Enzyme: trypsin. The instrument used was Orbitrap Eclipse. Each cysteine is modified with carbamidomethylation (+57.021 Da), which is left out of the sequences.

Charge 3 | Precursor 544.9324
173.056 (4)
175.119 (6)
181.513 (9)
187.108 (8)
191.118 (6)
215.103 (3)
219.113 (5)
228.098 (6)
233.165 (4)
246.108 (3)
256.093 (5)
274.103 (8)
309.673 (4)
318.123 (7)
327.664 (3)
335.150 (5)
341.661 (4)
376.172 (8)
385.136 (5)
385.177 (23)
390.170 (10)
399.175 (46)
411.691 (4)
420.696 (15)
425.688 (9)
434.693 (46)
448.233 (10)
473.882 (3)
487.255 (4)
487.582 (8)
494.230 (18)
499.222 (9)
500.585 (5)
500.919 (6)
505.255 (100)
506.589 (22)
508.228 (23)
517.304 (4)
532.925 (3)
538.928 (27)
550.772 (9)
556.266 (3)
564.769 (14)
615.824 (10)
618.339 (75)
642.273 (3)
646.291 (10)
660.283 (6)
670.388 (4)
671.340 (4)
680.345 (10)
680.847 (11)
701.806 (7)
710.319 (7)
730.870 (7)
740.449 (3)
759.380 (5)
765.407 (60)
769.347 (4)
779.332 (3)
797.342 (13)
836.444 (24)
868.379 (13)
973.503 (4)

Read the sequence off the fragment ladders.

The precursor at m/z 544.9324, charge 3+, has a neutral mass of 1631.775 Da.

For the y series, read from the C-terminus and start from water plus a proton (19.018):
y1 175.119: +156.101 = R
y2 335.150: +160.031 = C(+57.02)
y3 448.233: +113.083 = L/I
y4 505.255: +57.022 = G
y5 618.339: +113.084 = L/I
y6 765.407: +147.068 = F
y7 836.444: +71.037 = A
y8 973.503: +137.059 = H
Step from the final y ion to the whole peptide (MH+): 659.28 = unidentified residues

b series from the N-terminal end, starting value H+ (1.007):
b2 173.056: +172.049 = possibly D + G
b3 274.103: +101.047 = T
b? 660.283: +386.180 = unidentified residues
b? 797.342: +137.059 = H
b? 868.379: +71.037 = A

These singly charged ions give only part of the sequence: [172.049]T[386.180]HAFLGLCR. Any L could be I.

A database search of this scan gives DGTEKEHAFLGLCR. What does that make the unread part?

Gap 172.049 -> DG (172.048)
Gap 386.180 -> EKE (386.180)
The whole peptide comes to 1631.773 Da, against 1631.775 measured.

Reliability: 99%
Assignments: 505.255: y4 | 618.339: y5 | 765.407: y6 | 399.175: b7++ | 434.693: b8++ | 538.928: precursor-H2O+++ | 836.444: y7 | 508.228: b9++ | 506.589: y13+++ | 564.769: b10++ | 868.379: b8 | 797.342: b7 | 680.847: y11++ 13C | 680.345: y11++ | 615.824: y10++ | 390.170: b7-H2O++ | 448.233: y3 | 425.688: b8-H2O++ | 499.222: b9-H2O++ | 274.103: b3 | 487.582: y12+++ | 730.870: y12++ | 318.123: y2-NH3 | 191.118: int AF-CO | 660.283: b6 | 175.119: y1 | 335.150: y2 | 256.093: b3-H2O | 385.136: b4-H2O | 759.380: y13++ | 219.113: int AF | 309.673: y5++ | 671.340: y11-H2O++ | 973.503: y8 | 173.056: b2 | 769.347: a7 | 487.255: y8++ | 642.273: b6-H2O | 779.332: b7-H2O | 246.108: a3